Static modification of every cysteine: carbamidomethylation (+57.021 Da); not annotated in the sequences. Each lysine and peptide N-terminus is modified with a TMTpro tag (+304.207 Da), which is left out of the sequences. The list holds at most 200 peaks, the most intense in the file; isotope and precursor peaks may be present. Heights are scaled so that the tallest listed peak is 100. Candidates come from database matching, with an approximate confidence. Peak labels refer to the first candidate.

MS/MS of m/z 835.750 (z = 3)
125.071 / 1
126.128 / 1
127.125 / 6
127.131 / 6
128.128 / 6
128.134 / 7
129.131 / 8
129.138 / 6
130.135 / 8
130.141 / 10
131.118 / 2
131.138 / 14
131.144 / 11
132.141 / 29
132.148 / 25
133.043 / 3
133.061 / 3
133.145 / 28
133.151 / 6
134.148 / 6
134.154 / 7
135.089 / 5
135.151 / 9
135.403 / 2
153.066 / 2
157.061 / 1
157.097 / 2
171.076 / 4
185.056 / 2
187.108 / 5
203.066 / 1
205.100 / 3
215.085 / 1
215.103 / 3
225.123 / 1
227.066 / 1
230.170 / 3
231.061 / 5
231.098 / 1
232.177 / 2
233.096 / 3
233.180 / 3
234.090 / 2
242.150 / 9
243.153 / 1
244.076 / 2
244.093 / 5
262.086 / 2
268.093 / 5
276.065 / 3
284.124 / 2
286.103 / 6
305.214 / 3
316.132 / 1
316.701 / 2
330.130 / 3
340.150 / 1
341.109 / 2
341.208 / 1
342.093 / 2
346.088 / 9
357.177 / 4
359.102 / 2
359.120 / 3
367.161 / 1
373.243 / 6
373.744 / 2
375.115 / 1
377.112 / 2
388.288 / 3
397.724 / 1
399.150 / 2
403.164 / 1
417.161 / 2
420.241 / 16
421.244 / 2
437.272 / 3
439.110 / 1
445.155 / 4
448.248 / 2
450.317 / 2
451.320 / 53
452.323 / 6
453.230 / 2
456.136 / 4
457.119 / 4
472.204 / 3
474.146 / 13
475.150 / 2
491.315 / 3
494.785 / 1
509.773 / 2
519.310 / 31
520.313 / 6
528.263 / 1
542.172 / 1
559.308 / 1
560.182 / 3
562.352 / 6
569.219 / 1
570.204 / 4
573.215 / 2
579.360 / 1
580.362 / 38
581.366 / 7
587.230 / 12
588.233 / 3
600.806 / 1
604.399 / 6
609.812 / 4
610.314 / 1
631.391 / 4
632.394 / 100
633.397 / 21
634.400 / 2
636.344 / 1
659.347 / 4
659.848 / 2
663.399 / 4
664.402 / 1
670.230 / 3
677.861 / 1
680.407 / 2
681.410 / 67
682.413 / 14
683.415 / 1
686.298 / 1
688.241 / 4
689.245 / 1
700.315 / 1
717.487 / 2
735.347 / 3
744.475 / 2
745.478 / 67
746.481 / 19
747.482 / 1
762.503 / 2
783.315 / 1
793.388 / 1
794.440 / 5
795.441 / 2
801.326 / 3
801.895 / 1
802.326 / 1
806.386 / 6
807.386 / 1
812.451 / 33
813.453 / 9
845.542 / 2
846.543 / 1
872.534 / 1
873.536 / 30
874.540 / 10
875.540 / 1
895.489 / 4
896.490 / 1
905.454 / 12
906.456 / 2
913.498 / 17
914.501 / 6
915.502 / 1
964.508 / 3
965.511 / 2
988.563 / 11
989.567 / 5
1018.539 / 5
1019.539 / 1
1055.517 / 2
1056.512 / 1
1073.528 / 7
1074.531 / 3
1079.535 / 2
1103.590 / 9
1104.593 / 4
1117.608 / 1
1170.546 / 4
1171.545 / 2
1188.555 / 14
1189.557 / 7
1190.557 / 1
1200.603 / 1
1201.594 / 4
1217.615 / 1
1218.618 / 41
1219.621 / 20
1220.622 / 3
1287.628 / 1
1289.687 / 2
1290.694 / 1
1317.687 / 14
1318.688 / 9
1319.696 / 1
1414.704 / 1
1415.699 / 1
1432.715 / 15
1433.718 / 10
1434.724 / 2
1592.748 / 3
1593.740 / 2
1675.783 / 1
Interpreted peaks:
- 126.128: reporter ion
- 127.125: reporter ion
- 127.131: reporter ion
- 128.128: reporter ion
- 128.134: reporter ion
- 129.131: reporter ion
- 129.138: reporter ion
- 130.135: reporter ion
- 130.141: reporter ion
- 131.138: reporter ion
- 131.144: reporter ion
- 132.141: reporter ion
- 132.148: reporter ion
- 133.043: Imm-C(cam)
- 133.145: reporter ion
- 133.151: reporter ion
- 134.148: reporter ion
- 134.154: reporter ion
- 135.151: reporter ion
- 187.108: internal DV-CO
- 203.066: internal DD-CO
- 205.100: internal TM-CO
- 215.085: internal TM-H2O
- 215.103: internal DV
- 231.061: internal DD
- 231.098: internal TE
- 233.096: internal TM
- 234.090: internal CT-CO
- 242.150: internal LQ
- 243.153: internal LQ isotope
- 244.076: internal CT-H2O
- 244.093: internal QD
- 262.086: internal CT
- 276.065: internal DC
- 305.214: whole tag
- 330.130: internal DDV
- 341.208: y3++
- 346.088: internal DDD
- 357.177: internal LQD
- 359.102: internal DCT-H2O
- 359.120: internal QDD
- 377.112: internal DCT
- 397.724: y4-H2O++
- 420.241: b1
- 421.244: b1 isotope
- 445.155: internal DDDV
- 448.248: y5-H2O++
- 451.320: y1
- 452.323: y1 isotope
- 472.204: internal LQDD
- 474.146: internal QDDD
- 475.150: internal QDDD isotope
- 491.315: a2
- 519.310: b2
- 520.313: b2 isotope
- 528.263: y6-H2O++
- 562.352: y2-H2O
- 580.362: y2
- 581.366: y2 isotope
- 604.399: a3
- 632.394: b3
- 633.397: b3 isotope
- 634.400: b3 2nd isotope
- 663.399: y3-H2O
- 664.402: y3-H2O isotope
- 681.410: y3
- 682.413: y3 isotope
- 683.415: y3 2nd isotope
- 717.487: a4
- 745.478: b4
- 746.481: b4 isotope
- 747.482: b4 2nd isotope
- 794.440: y4-H2O
- 795.441: y4-H2O isotope
- 812.451: y4
- 813.453: y4 isotope
- 845.542: a5
- 846.543: a5 isotope
- 873.536: b5
- 874.540: b5 isotope
- 875.540: b5 2nd isotope
- 895.489: y5-H2O
- 896.490: y5-H2O isotope
- 913.498: y5
- 914.501: y5 isotope
- 915.502: y5 2nd isotope
- 988.563: b6
- 989.567: b6 isotope
- 1055.517: y6-H2O
- 1056.512: y6-H2O isotope
- 1073.528: y6
- 1074.531: y6 isotope
- 1103.590: b7
- 1104.593: b7 isotope
- 1170.546: y7-H2O
- 1171.545: y7-H2O isotope
- 1188.555: y7
- 1189.557: y7 isotope
- 1190.557: y7 2nd isotope
- 1200.603: b8-H2O
- 1201.594: b8-NH3
- 1218.618: b8
- 1219.621: b8 isotope
- 1220.622: b8 2nd isotope
- 1287.628: y8
- 1289.687: a9
- 1290.694: a9 isotope
- 1317.687: b9
- 1318.688: b9 isotope
- 1319.696: b9 2nd isotope
- 1414.704: b10-H2O
- 1415.699: b10-H2O isotope
- 1432.715: b10
- 1433.718: b10 isotope
- 1434.724: b10 2nd isotope
- 1592.748: b11
- 1593.740: b11 isotope
- 1675.783: b12-H2O
ID: DVILQDDDVDCTMTEK
How sure: 99%
Modifications: only the fixed ones | Molecular formula: C92[13C]14H175N21[15N]4O39S2 | Theoretical neutral mass: 2504.2272 Da | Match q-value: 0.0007 | From protein: Protein kinase C epsilon type (Prkce, P16054) | Taxon: Mus musculus | Precursor neutral mass: 2504.228 Da

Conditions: Sample: Mus musculus. Sample conditions: extract: streptavidin-enriched biotinylated proteins; fraction: fraction 1. Proteins were digested with trypsin. Fragmentation: HCD.